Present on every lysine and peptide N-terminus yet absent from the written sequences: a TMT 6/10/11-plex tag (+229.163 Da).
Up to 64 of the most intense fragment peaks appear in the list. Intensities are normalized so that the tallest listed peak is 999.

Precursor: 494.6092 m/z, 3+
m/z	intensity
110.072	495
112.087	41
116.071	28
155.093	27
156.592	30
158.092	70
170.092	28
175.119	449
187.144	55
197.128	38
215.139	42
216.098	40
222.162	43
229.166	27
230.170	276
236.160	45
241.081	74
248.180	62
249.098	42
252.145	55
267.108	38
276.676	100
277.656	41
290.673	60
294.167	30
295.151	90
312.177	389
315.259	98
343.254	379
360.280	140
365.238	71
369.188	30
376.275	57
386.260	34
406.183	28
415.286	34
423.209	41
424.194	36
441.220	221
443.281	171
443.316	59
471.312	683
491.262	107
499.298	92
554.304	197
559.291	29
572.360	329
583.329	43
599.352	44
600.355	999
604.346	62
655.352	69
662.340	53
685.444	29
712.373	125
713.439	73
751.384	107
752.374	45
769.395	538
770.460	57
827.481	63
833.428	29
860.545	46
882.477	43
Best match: LQELGGTLEHR - 99%
PTMs: only the fixed ones; Calculated mass: 1480.8201 Da; Precursor error: -9.6 ppm; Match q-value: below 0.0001; Neutral mass: 1480.806 Da
Matched peaks: 175.119 -> y1 | 312.177 -> y2 | 156.592 -> y2 2+ | 441.220 -> y3 | 554.304 -> y4 | 277.656 -> y4 2+ | 655.352 -> y5 | 712.373 -> y6 | 769.395 -> y7 | 882.477 -> y8 | 343.254 -> b1 | 471.312 -> b2 | 600.355 -> b3 | 713.439 -> b4 | 770.460 -> b5 | 827.481 -> b6 | 158.092 -> y1-NH3 | 294.167 -> y2-H2O | 295.151 -> y2-NH3 | 423.209 -> y3-H2O | 424.194 -> y3-NH3 | 751.384 -> y7-H2O | 752.374 -> y7-NH3 | 583.329 -> b3-NH3 | 315.259 -> a1 | 443.316 -> a2 | 572.360 -> a3 | 685.444 -> a4 | 187.144 -> int(TL-CO) | 197.128 -> int(TL-H2O) | 215.139 -> int(TL) | 216.098 -> int(GGT) | 249.098 -> int(EH-H2O) | 267.108 -> int(EH) | 110.072 -> imm. H | 112.087 -> imm. R-NH3 | 230.170 -> cleaved tag

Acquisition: Species of origin: Equus caballus. Experimental condition: strain: Warmblood; material: gluteus medius muscle; mixed groups: myofibrillar myopathy and control horses in one TMT10 set; extract: RIPA buffer protein extract, tryptic peptides. Digestion of the proteins employed trypsin. Measurements were performed with Q Exactive HF as the instrument.